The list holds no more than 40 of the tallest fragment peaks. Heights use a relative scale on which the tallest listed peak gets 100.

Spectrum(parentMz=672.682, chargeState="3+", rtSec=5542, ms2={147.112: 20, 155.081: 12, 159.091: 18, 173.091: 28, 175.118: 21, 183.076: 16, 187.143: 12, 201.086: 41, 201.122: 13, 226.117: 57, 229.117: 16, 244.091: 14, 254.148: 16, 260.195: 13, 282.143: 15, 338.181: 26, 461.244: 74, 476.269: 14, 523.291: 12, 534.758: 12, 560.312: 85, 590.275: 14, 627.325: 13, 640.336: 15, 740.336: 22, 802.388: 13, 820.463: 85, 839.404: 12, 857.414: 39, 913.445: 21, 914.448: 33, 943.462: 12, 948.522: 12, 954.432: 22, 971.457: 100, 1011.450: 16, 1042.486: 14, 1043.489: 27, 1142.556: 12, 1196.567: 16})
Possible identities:
- RPMELTENPQFIVGGATR | high, 90%
Chemical formula: C87H142N26O27S
Calculated mass: 2015.0258 Da
Backbone bonds with an ion: 8 of 17
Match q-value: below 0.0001
Neutral mass: 2015.024 Da
Peak identities: 175.118 y1 | 461.244 y5 | 560.312 y6 | 820.463 y8 | 948.522 y9 | 523.291 y10++ | 627.325 b5 | 857.414 b7 | 971.457 b8 | 534.758 b9++ | 1196.567 b10 | 839.404 b7-H2O | 954.432 b8-NH3 | 590.275 b10-NH3++ | 943.462 a8 | 155.081 int AT-H2O | 173.091 int AT | 226.117 int PQ | 244.091 int EN

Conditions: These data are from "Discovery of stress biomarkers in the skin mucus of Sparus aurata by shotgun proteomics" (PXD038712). The analysed material came from Sparus aurata. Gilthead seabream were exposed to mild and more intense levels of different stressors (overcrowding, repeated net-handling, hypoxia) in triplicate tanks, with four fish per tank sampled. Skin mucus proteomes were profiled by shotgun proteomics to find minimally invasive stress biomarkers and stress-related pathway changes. Recorded for this sample: material: skin mucus; treatment: hypoxia. The protease used was trypsin. Instrument used: Q Exactive.